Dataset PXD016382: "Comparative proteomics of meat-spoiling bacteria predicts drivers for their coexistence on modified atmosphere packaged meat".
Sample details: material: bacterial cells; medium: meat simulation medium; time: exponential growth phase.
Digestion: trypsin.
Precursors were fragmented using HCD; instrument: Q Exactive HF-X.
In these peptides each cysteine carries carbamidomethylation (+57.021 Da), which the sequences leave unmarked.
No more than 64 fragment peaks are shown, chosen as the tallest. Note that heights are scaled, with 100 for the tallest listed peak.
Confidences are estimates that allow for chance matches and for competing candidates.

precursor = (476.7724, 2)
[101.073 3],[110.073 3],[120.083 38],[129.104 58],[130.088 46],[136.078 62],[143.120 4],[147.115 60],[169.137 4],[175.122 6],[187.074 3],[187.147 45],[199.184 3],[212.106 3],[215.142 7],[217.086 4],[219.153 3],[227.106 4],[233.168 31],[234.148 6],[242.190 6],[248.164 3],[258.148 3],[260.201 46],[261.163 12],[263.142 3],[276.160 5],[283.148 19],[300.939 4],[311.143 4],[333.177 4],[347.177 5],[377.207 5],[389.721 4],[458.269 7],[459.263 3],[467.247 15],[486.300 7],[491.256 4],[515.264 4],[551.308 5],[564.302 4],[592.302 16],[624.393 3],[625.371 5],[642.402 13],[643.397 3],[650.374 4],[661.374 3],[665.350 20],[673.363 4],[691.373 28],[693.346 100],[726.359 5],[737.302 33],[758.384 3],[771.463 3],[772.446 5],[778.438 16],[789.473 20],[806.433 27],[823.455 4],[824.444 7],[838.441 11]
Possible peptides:
#1 YFRPELK	high
Modified residues: none
Elemental formula: C46H69N11O11
Error: +13.1 ppm
Explained intensity: 65%
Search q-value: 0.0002
Observed mass: 951.530 Da
Annotation: b5 (693.346), immonium Y (136.078), y1 (147.115), y1-H2O (129.104), y1-NH3 (130.088), y2 (260.201), immonium F (120.083), b6 (806.433), y6 (789.473), a5 (665.350), a2 (283.148), a6 (778.438), b3 (467.247), y5 (642.402), y4 (486.300), y2-H2O (242.190), b5^2 (347.177), y6-NH3 (772.446), y5-NH3 (625.371), b4 (564.302), internal-PE (227.106), b2 (311.143), y5-H2O (624.393), y6-H2O (771.463)